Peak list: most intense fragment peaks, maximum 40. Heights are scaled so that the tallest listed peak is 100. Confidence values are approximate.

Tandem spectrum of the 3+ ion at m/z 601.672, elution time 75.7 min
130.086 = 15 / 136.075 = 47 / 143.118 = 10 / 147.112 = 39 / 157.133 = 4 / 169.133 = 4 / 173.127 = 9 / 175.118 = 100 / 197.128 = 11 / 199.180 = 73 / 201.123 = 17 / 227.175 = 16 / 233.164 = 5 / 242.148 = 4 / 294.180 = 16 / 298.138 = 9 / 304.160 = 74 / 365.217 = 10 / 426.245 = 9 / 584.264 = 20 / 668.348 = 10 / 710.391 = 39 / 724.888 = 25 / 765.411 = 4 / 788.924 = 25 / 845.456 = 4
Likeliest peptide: LLQIADRN[Deamidated]ISVVDAFK
Confidence in the match: strong
Monoisotopic mass: 1801.9938 Da; Matched intensity: 40%; Bonds covered: 8 of 15; Measured neutral mass: 1801.994 Da
Labelled peaks:
130.086,y1-NH3
147.112,y1
199.180,a2
227.175,b2
294.180,y2
365.217,y3
668.348,y12^2
724.888,y13^2
765.411,y7
788.924,y14^2
845.456,y15^2

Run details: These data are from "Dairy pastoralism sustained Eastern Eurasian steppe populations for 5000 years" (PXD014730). Sample details: organism: Homo sapiens (ancient); material: dental calculus; extract: demineralized, SP3 protein extraction. For digestion, trypsin was used. Instrument = Q Exactive.